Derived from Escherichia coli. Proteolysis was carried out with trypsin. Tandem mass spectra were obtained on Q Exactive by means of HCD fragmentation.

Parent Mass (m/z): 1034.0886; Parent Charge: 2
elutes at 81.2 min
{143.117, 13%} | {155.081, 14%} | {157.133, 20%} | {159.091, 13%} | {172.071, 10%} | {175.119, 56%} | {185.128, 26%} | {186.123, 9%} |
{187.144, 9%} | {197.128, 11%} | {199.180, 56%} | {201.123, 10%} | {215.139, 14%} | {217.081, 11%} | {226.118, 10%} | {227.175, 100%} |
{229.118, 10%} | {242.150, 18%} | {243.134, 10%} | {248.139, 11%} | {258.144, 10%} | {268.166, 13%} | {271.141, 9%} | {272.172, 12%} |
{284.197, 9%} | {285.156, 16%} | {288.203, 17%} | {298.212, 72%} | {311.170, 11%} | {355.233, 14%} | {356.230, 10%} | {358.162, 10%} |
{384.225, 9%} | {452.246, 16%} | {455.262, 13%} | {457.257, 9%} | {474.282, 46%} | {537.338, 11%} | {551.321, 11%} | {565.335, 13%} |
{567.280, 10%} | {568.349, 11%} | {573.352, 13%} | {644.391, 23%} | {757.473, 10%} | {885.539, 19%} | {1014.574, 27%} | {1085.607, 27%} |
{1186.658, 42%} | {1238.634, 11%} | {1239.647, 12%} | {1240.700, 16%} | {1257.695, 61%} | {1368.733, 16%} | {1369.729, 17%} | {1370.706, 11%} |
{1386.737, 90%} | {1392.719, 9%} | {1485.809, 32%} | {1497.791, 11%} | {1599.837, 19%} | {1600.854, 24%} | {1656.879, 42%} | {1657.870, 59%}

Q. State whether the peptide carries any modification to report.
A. No modifications to list.

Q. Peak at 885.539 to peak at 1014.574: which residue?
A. The peaks are 129.035 apart, matching glutamate (E) with residue mass 129.043.

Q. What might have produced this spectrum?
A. ILALGNVEATAEQIAVWLR
Confidence in the match: 99%

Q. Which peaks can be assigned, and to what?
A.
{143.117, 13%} ? | {155.081, 14%} ? | {157.133, 20%} int LA-CO | {159.091, 13%} Imm-W | {172.071, 10%} int GN | {175.119, 56%} y1+ | {185.128, 26%} int LA | {186.123, 9%} ? |
{187.144, 9%} ? | {197.128, 11%} ? | {199.180, 56%} a2+ | {201.123, 10%} int VE-CO | {215.139, 14%} ? | {217.081, 11%} ? | {226.118, 10%} ? | {227.175, 100%} b2+ |
{229.118, 10%} int VE | {242.150, 18%} int QI | {243.134, 10%} ? | {248.139, 11%} ? | {258.144, 10%} ? | {268.166, 13%} ? | {271.141, 9%} int GNV | {272.172, 12%} ? |
{284.197, 9%} int IAV | {285.156, 16%} int LGN | {288.203, 17%} y2+ | {298.212, 72%} b3+ | {311.170, 11%} ? | {355.233, 14%} int LALG | {356.230, 10%} ? | {358.162, 10%} ? |
{384.225, 9%} int LGNV | {452.246, 16%} ? | {455.262, 13%} ? | {457.257, 9%} y3-NH3+ | {474.282, 46%} y3+ | {537.338, 11%} ? | {551.321, 11%} ? | {565.335, 13%} b6-NH3+ |
{567.280, 10%} ? | {568.349, 11%} ? | {573.352, 13%} y4+ | {644.391, 23%} y5+ | {757.473, 10%} y6+ | {885.539, 19%} y7+ | {1014.574, 27%} y8+ | {1085.607, 27%} y9+ |
{1186.658, 42%} y10+ | {1238.634, 11%} ? | {1239.647, 12%} ? | {1240.700, 16%} ? | {1257.695, 61%} y11+ | {1368.733, 16%} y12-H2O+ | {1369.729, 17%} y12-H2O+ isotope | {1370.706, 11%} ? |
{1386.737, 90%} y12+ | {1392.719, 9%} ? | {1485.809, 32%} y13+ | {1497.791, 11%} ? | {1599.837, 19%} y14+ | {1600.854, 24%} ? | {1656.879, 42%} y15+ | {1657.870, 59%} y15+ isotope

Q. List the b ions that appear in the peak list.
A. b2 and b3.

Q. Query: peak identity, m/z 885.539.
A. That peak, m/z 885.539, is y7+: the last 7 residues (QIAVWLR), charge 1+.

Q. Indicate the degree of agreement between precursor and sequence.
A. The mass error is +4.9 ppm, as the calculated m/z is 1034.0835.